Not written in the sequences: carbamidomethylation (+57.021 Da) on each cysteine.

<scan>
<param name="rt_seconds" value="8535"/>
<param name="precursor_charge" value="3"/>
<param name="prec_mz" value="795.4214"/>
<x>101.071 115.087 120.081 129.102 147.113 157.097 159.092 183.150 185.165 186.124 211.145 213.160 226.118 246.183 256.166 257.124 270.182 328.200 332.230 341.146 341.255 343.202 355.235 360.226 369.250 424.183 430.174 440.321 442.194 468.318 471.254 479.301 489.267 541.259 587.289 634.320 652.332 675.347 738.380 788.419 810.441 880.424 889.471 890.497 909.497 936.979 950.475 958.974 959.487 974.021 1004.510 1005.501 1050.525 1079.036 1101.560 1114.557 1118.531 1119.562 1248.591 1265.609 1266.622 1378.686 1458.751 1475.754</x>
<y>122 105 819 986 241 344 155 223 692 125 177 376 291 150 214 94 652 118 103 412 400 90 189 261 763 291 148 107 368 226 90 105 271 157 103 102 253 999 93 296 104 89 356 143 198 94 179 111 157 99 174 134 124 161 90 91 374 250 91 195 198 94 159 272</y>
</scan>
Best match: VIGVVPQDTPLFNDTIWENVK, 99%
Modifications: none
Bond coverage: 16 of 20
Measured neutral mass: 2383.242 Da
Order taken from the database: V1-I2, P6-T9
Annotated peaks: 147.113 y1 +K, 246.183 y2 +V, 360.226 y3 +N, 489.267 y4 +E, 675.347 y5 +W, 788.419 y6 +I, 889.471 y7 +T, 1004.510 y8 +D, 1118.531 y9 +N, 1265.609 y10 +F, 1378.686 y11 +L, 1475.754 y12 +P, 738.380 y12++, 958.974 y16++, 213.160 b2 +VI, 270.182 b3 +G, 369.250 b4 +V, 468.318 b5 +V, 909.497 b9, 129.102 y1-H2O, 343.202 y3-NH3, 471.254 y4-H2O, 1248.591 y10-NH3, 1458.751 y12-NH3, 950.475 y16-NH3++, 185.165 a2, 341.255 a4, 440.321 a5, 157.097 int(GV), 183.150 int(PL-CO), 211.145 int(PL), 226.118 int(PQ), 256.166 int(GVV), 341.146 int(PQD), 430.174 int(WEN), 442.194 int(PQDT), 652.332 int(PQDTPL), 101.071 imm. Q, 120.081 imm. F, 159.092 imm. W, 1266.622 y10 isotope

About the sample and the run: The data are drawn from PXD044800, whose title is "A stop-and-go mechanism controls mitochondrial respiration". organism=Saccharomyces cerevisiae. The study asks how assembly of respiratory complex IV and ATP synthase (complex V) is coordinated in yeast mitochondria, identifying the protein Mra1 as a brake on complex IV assembly. Mitochondria from wild-type and knockout yeast were analysed by complexome profiling (blue-native gel slices) and by differential label-free proteomics of triplicate mitochondrial preparations. Recorded for this sample: material: mitochondria. Digestion was done with trypsin. Instrument for these spectra: Orbitrap Exploris 480.